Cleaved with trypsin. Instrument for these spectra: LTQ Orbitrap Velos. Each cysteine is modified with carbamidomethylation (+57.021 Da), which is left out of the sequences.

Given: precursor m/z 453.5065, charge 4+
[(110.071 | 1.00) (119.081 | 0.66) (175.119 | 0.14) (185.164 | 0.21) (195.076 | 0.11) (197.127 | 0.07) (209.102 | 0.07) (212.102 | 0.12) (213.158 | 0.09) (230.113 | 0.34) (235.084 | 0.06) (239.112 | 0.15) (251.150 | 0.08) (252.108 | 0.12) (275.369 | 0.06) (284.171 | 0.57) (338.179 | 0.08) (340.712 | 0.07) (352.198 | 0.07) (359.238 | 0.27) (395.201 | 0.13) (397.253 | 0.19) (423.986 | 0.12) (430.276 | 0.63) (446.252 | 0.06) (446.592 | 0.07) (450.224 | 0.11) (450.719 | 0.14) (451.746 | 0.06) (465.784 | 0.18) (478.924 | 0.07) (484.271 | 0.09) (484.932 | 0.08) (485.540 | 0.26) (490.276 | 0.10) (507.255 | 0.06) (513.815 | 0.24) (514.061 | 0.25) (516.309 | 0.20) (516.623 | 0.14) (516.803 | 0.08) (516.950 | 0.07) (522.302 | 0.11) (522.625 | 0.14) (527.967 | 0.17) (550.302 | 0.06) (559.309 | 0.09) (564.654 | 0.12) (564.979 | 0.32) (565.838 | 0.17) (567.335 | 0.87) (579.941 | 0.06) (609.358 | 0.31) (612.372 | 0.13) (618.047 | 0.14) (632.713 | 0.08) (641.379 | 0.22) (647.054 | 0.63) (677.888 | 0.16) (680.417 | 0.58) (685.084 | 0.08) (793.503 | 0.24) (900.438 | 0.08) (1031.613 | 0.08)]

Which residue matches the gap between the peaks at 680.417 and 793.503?
With a residue mass of 113.084, leucine or isoleucine (L/I) matches the gap of 113.086.

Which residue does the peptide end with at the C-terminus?
R = arginine.

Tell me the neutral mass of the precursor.
That works out to 1809.997 Da: (m/z − 1.00728) × 4.

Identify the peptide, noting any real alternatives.
TQLNHSVTHLLHAALR
Estimated confidence: 99%

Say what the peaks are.
y1 175.12 | y3 359.24 | y4 430.28 | y5 567.34 | y5^2+ 284.17 | y6 680.42 | y6^2+ 340.71 | y7 793.50 | y7^2+ 397.25 | y8^2+ 465.78 | y9 1031.61 | y9^2+ 516.31 | y10^2+ 565.84 | y11^2+ 609.36 | y12^2+ 677.89 | y13^3+ 490.28 | y14^3+ 527.97 | b2 230.11 | b13^3+ 484.93 | y5-NH3 550.30 | b2-H2O 212.10 | internal HA 209.10 | internal TH 239.11 | internal HL 251.15 | internal NH 252.11 | internal VTH 338.18 | internal THL 352.20 | Imm-H 110.07

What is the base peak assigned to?
m/z 110.071 is assigned as Imm-H, that is, the immonium ion of histidine.

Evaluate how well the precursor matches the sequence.
Since the calculated m/z is 453.5063, the error works out to +0.4 ppm.

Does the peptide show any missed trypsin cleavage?
None.